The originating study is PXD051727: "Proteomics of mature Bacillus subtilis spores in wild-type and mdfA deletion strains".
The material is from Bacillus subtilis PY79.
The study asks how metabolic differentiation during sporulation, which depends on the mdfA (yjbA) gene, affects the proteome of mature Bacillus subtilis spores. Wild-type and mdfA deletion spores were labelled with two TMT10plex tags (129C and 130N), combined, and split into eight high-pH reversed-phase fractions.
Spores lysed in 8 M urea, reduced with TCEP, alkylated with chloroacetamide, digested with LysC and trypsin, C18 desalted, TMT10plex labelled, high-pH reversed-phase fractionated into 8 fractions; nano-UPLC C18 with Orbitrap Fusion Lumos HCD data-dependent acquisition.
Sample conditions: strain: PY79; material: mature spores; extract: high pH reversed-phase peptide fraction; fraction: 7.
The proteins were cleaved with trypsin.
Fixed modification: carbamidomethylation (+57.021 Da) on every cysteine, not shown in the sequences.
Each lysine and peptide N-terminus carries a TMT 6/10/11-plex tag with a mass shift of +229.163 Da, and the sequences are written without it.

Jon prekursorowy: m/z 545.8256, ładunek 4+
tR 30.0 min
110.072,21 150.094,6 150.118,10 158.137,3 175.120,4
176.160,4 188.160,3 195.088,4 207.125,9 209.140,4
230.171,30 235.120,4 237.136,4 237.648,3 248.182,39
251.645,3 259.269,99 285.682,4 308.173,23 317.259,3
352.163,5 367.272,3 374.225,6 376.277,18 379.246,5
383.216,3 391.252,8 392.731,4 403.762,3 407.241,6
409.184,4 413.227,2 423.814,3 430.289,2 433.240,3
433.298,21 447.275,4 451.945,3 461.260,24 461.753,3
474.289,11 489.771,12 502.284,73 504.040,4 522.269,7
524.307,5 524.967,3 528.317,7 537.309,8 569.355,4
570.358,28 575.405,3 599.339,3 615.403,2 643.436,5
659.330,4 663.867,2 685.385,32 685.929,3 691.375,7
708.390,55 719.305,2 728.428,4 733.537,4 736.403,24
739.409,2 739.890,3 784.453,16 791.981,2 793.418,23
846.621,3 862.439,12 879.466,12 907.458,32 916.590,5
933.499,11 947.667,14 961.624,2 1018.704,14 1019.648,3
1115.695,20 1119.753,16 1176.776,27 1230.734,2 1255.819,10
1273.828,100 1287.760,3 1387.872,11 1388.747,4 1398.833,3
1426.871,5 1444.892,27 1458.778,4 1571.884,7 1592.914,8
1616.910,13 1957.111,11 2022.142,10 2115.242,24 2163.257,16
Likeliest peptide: SGQPHGNPGTATLKK (very high, 99%)
Formula: C87[13C]12H165N24[15N]3O27
Calculated monoisotopic mass: 2179.2682 Da
Precursor error: +2.3 ppm
Explained intensity: 43%
Cleavages seen: 13 of 14
Source protein: Putative dipeptidase YkvY (ykvY, O31689)
Location: 201-215
Order not shown by the fragments: S1-G2
What each peak is: immonium H 110.07, whole tag 230.17, y2++ 367.27, b2+ 374.23, y1+ 376.28, y3++ 423.81, a3+ 474.29, b3+ 502.28, b9-H2O++ 522.27, b4+ 599.34, internal ATLK 643.44, b12-NH3++ 659.33, y9-NH3++ 685.93, y2+ 733.54, b5+ 736.40, b6+ 793.42, y3+ 846.62, a7+ 879.47, b7+ 907.46, y4+ 947.67, y5+ 1018.70, y6+ 1119.75, y7+ 1176.78, y8-H2O+ 1255.82, y8+ 1273.83, y9+ 1387.87, y10-H2O+ 1426.87, y10+ 1444.89